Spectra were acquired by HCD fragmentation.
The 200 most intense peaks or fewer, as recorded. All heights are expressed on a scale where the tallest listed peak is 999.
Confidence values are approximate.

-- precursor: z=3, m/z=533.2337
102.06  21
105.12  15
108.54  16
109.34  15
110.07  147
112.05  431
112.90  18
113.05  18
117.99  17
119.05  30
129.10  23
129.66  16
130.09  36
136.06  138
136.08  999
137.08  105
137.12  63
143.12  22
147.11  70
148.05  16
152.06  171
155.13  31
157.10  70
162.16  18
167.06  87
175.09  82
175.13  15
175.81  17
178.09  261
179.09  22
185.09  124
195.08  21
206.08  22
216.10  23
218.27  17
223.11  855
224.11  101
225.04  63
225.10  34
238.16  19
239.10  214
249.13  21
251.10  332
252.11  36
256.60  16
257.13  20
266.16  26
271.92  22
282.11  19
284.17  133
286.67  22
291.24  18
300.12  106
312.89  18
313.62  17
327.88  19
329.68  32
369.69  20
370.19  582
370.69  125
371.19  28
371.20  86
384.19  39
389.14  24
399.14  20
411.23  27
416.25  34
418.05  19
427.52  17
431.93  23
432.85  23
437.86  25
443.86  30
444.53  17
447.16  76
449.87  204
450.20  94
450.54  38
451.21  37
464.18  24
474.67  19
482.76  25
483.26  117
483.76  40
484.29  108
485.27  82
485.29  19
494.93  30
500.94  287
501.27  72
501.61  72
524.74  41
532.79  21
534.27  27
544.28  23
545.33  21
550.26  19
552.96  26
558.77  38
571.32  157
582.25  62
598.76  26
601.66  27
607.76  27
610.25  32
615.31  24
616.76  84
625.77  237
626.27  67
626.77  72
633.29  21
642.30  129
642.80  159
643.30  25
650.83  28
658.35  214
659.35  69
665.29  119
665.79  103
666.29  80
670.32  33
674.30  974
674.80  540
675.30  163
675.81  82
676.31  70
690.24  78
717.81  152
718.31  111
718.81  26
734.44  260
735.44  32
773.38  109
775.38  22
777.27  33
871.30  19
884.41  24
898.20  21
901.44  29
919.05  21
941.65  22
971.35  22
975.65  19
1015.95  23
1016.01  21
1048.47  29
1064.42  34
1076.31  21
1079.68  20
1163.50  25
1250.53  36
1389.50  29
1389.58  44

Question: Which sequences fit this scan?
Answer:
  YSPSDM(+15.99)QDSSLSHK (secure, 99%)

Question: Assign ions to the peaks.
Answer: 110.07 (imm(H)), 129.10 (y1-H2O), 130.09 (y1-NH3), 136.08 (imm(Y)), 137.08 (imm(Y) isotope), 147.11 (y1), 157.10 (int(SP-CO)), 185.09 (int(SP)), 223.11 (a2), 224.11 (a2 isotope), 225.10 (int(SH)), 251.10 (b2), 252.11 (b2 isotope), 266.16 (y2-H2O), 282.11 (int(PSD-H2O)), 284.17 (y2), 300.12 (int(PSD)), 329.68 (y6 2+), 371.20 (y3), 447.16 (int(PSDM(+15.99))), 449.87 (y12 3+), 450.20 (y12 3+ isotope), 450.54 (y12 3+ 2nd isotope), 484.29 (y4), 485.29 (y4 isotope), 524.74 (y9 2+), 550.26 (y10-CH4SO 2+), 571.32 (y5), 582.25 (y10 2+), 616.76 (y11-H2O 2+), 625.77 (y11 2+), 626.27 (y11 2+ isotope), 626.77 (y11 2+ 2nd isotope), 642.30 (y12-CH4SO 2+), 642.80 (y12-CH4SO 2+ isotope), 643.30 (y12-CH4SO 2+ 2nd isotope), 658.35 (y6), 659.35 (y6 isotope), 665.29 (y12-H2O 2+), 665.79 (y12-H2O 2+ isotope), 666.29 (y12-H2O 2+ 2nd isotope), 674.30 (y12 2+), 674.80 (y12 2+ isotope), 675.30 (y12 2+ 2nd isotope), 690.24 (int(PSDM(+15.99)QD)), 717.81 (y13 2+), 718.31 (y13 2+ isotope), 718.81 (y13 2+ 2nd isotope), 773.38 (y7), 884.41 (y8-NH3), 901.44 (y8), 1048.47 (y9), 1163.50 (y10), 1250.53 (y11)